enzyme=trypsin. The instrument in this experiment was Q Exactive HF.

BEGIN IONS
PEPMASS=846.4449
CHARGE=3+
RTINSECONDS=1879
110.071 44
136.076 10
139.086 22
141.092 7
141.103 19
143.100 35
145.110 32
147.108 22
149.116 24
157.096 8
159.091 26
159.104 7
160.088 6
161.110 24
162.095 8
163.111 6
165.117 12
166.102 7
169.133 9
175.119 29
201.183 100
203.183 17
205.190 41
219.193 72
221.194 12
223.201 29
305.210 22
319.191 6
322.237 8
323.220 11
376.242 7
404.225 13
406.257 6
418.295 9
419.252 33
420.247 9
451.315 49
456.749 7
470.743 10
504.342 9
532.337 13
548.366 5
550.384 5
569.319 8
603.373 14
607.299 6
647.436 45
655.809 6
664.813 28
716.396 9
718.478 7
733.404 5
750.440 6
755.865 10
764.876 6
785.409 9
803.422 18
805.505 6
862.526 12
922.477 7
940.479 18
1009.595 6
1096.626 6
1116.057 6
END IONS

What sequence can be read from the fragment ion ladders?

The precursor is at m/z 846.4449, its charge is 3+, and its neutral mass is 2536.313 Da.

Stepping through the y ions from the C-terminus, beginning from water plus a proton (19.018):
y1 451.315: +432.297 = K(+304.21)
y2 550.384: +99.069 = V
y3 647.436: +97.052 = P
y4 718.478: +71.042 = A
y5 805.505: +87.027 = S
y6 862.526: +57.021 = G
y7 1009.595: +147.069 = F
y8 1096.626: +87.031 = S
The whole peptide (MH+) lies 1440.69 above the last y ion, matching a stretch that the mass alone does not identify

b series, N-terminal residue first, counted from a proton (1.007):
b1 406.257: +405.250 = T with the terminal +304.21
b2 569.319: +163.062 = Y
b3 716.396: +147.077 = F
b4 803.422: +87.026 = S
b5 940.479: +137.057 = H

Across the two ladders, b 940.479 to the complement of y 1096.626: 501.22 = a stretch that the mass alone does not identify

Putting the steps together: [iTRAQ8plex]-TYFSH[gap 501.22]SFGSAPVK[iTRAQ8plex]. This is not a full sequence.

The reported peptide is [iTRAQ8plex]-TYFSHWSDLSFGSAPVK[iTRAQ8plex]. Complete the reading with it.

Gap 501.22 -> WSDL (501.222)
The whole peptide comes to 2536.321 Da, against 2536.313 measured.

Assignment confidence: very high, 99%
Fragment assignments:
110.071  imm H
136.076  imm Y
159.091  imm W
305.210  tag ion
406.257  b1+
451.315  y1+
470.743  b5++
550.384  y2+
569.319  b2+
607.299  b7++
647.436  y3+
655.809  b8-H2O++
664.813  b8++
716.396  b3+
718.478  y4+
755.865  b10-H2O++
764.876  b10++
785.409  b4-H2O+
803.422  b4+
805.505  y5+
862.526  y6+
922.477  b5-H2O+
940.479  b5+
1009.595  y7+
1096.626  y8+